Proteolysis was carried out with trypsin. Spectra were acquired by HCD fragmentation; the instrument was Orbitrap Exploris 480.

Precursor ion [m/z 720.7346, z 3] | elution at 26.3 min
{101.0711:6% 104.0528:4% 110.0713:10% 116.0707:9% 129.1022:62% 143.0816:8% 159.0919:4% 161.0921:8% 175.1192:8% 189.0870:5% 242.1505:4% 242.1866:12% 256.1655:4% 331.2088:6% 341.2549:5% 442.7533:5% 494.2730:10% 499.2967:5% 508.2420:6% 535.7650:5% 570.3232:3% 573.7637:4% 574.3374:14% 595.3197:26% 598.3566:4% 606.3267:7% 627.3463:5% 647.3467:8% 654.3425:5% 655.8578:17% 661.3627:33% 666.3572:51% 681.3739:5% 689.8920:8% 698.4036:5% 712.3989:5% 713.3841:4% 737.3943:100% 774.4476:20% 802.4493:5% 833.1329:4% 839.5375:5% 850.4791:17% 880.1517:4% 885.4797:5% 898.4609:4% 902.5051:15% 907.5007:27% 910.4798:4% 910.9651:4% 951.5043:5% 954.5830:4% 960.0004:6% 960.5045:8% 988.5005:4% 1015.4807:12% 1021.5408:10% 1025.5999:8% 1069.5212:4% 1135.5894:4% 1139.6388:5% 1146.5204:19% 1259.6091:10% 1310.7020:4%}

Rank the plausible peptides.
{"IKVGKVDVDANNGLAATYGVR": "98%"}

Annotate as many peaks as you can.
| m/z | ion |
|---|---|
| 737.3943 | y7 |
| 666.3572 | y6 |
| 907.5007 | y9 |
| 595.3197 | y5 |
| 850.4791 | y8 |
| 655.8578 | b13++ |
| 242.1866 | b2 |
| 494.2730 | y4 |
| 1021.5408 | y10 |
| 1025.5999 | b10 |
| 175.1192 | y1 |
| 960.5045 | y19++ 13C |
| 647.3467 | b13-NH3++ |
| 143.0816 | internal AA |
| 331.2088 | y3 |
| 960.0004 | y19++ |
| 839.5375 | b8 |
| 712.3989 | b14++ |
| 627.3463 | b12++ |
| 1139.6388 | b11 |
| 341.2549 | b3 |
| 242.1505 | internal GLA |
| 1310.7020 | b13 |
| 256.1655 | internal LAA |
| 1135.5894 | y11 |
| 570.3232 | b11++ |
Likely interfering peptide: ASQQLRSEDMIQISGTVAAR (3+), giving y7 661.3627, y8 774.4476, y9 902.5051, b9 1015.4807, b10 1146.5204, b11 1259.6091